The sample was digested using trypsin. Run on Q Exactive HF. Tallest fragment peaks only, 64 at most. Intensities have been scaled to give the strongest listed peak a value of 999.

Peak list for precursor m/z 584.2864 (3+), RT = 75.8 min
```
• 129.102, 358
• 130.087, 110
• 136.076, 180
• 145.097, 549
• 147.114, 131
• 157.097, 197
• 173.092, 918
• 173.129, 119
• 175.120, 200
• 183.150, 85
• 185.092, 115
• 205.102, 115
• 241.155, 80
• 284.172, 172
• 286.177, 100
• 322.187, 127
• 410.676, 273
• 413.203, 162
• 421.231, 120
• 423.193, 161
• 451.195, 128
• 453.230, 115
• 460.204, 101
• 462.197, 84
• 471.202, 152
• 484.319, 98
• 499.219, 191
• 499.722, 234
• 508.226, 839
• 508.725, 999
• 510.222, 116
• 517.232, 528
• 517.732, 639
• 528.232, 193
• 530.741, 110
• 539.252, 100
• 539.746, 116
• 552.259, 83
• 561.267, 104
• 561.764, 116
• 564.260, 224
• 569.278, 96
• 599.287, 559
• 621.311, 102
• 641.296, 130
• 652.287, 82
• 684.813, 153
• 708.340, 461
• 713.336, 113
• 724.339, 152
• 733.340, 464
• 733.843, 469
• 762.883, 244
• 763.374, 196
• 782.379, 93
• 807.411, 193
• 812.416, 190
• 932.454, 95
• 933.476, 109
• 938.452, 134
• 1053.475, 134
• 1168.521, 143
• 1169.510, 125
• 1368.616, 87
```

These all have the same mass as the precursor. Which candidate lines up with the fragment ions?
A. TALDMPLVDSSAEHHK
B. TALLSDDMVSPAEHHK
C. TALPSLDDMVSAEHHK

Option C. Count of matched b and y ions: 8 for A, 7 for B and 14 for C.

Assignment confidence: 0.99
Ions assigned: y1 (147.114) | y2 (284.172) | y3 (421.231) | y5 (621.311) | y6 (708.340) | y7 (807.411) | y8 (938.452) | y9 (1053.475) | y11++ (641.296) | y12 (1368.616) | y12++ (684.813) | y13++ (733.340) | b2 (173.092) | b3 (286.177) | y1-H2O (129.102) | y1-NH3 (130.087) | y13-H2O++ (724.339) | a2 (145.097) | int PSLD (413.203) | int PSLDD (528.232) | y13++ isotope (733.843)